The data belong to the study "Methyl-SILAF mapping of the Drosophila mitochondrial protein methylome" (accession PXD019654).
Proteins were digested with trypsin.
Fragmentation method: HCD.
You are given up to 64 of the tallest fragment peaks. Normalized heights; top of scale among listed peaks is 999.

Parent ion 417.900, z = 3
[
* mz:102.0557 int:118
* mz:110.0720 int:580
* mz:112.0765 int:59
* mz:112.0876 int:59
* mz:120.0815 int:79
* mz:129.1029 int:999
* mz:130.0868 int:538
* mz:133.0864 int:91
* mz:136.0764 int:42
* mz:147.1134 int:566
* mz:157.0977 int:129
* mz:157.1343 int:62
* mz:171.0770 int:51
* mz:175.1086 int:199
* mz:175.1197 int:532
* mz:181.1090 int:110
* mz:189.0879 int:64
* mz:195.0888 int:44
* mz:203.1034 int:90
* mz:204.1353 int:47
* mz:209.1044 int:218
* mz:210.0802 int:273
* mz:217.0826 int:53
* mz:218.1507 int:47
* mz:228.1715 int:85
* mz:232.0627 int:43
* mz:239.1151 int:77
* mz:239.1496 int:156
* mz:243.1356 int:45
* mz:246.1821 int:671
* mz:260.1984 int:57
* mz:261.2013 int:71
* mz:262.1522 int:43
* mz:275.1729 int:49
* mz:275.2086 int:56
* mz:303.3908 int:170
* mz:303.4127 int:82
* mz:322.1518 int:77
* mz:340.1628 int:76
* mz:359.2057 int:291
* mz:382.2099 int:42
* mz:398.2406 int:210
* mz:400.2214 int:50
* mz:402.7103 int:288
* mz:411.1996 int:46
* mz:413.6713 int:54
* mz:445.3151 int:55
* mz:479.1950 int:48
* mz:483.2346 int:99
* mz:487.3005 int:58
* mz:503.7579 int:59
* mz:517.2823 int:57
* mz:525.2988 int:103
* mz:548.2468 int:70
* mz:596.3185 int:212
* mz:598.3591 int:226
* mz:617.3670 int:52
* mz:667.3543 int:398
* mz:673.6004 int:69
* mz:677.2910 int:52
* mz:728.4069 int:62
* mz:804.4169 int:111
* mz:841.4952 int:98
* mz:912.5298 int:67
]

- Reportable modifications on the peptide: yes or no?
  No modifications to list.

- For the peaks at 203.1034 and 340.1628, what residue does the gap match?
  Gap: 137.0594 | Match: histidine (H) | Residue mass: 137.0589

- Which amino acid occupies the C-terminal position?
  Lysine (K).

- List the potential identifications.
  TTHALGRPGDVK
How sure: firm

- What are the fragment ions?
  [(147.1134, "y(1)"), (246.1821, "y(2)"), (181.1090, "y(3)²⁺"), (728.4069, "y(7)"), (841.4952, "y(8)"), (912.5298, "y(9)"), (525.2988, "y(10)²⁺"), (203.1034, "b(2)"), (340.1628, "b(3)"), (411.1996, "b(4)"), (503.7579, "b(10)²⁺"), (129.1029, "y(1)-H2O"), (130.0868, "y(1)-NH3"), (228.1715, "y(2)-H2O"), (400.2214, "y(4)-H2O"), (322.1518, "b(3)-H2O"), (175.1086, "a(2)"), (110.0720, "H immonium"), (112.0876, "R-NH3 immonium")]

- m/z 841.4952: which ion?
  Assignment for m/z 841.4952: y(8), i.e. the last 8 residues (LGRPGDVK), charge 1+.

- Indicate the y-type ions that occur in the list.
  y1, y2, y3, y7, y8, y9 and y10.